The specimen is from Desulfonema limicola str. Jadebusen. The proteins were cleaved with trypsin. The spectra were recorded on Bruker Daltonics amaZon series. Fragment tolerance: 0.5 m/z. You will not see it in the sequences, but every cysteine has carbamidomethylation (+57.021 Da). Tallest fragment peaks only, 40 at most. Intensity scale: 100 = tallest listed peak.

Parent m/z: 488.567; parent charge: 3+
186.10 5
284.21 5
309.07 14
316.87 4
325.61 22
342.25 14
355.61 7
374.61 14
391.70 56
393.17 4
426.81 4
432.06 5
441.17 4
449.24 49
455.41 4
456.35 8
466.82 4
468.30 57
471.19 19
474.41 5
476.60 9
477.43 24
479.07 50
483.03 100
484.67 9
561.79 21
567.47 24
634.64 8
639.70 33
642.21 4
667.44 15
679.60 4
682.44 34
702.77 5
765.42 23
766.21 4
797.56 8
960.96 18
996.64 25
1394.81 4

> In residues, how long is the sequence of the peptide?
Number of residues: 13.

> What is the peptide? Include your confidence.
- ANRPNNDDVGTYK [confident, 99%]

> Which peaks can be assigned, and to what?
y4 468.30, y5 567.47, y5^2+ 284.21, y6 682.44, y7 797.56, y8^2+ 456.35, y10^2+ 561.79, y11^2+ 639.70, b2 186.10, b3 342.25, b6 667.44, b7^2+ 391.70, b8^2+ 449.24, b9 996.64, b7-17 765.42, b6-18^2+ or b6-17^2+ 325.61, precursor-18^3+ 483.03